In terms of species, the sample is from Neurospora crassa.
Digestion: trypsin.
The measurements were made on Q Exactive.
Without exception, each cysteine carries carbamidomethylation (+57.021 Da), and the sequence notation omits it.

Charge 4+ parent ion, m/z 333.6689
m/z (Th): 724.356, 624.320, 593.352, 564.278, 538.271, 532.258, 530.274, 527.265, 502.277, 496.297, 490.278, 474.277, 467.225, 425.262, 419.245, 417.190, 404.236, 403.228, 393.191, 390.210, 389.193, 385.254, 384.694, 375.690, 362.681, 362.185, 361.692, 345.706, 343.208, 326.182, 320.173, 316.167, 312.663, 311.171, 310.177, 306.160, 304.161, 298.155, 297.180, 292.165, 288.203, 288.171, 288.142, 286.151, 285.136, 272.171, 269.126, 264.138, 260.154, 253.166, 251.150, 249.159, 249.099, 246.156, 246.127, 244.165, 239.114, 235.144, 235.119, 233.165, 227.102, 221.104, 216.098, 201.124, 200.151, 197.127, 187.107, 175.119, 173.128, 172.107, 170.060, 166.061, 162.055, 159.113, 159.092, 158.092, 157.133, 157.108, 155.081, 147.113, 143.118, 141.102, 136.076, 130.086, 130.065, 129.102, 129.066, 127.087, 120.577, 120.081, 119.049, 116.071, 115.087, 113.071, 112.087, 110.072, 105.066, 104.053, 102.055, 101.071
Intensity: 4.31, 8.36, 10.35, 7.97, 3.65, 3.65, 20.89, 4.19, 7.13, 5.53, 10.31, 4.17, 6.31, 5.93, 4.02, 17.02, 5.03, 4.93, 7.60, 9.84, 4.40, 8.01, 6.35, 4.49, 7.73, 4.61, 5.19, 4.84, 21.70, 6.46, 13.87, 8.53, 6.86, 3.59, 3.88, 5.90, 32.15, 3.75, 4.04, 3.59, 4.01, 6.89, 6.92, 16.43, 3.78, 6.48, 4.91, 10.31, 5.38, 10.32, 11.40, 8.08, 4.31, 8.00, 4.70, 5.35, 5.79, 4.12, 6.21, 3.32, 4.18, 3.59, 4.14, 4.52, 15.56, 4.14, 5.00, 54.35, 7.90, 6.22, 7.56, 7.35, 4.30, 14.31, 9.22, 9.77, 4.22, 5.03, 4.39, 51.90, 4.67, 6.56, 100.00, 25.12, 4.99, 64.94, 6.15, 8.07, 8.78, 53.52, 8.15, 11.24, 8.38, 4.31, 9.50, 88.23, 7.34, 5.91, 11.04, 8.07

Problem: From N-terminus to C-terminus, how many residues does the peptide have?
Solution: 10 residues in total.

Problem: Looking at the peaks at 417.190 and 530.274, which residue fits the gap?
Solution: The residue mass of leucine or isoleucine (L/I) is 113.084, which matches the gap of 113.084.

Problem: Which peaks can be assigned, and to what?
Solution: 102.06 immonium E | 104.05 immonium M | 110.07 immonium H | 112.09 immonium R-NH3 | 136.08 immonium Y | 157.11 y1-H2O | 158.09 y1-NH3 | 175.12 y1 | 260.15 a2 | 286.15 y2-H2O | 304.16 y2 | 375.69 b6-H2O^2 | 384.69 b6^2 | 389.19 a3 | 417.19 b3 | 467.23 y3 | 502.28 a4 | 530.27 b4 | 564.28 y4

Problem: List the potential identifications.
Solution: RMELHTPYER
Probability correct: 99%

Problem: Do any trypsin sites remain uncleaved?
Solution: 1: after R1.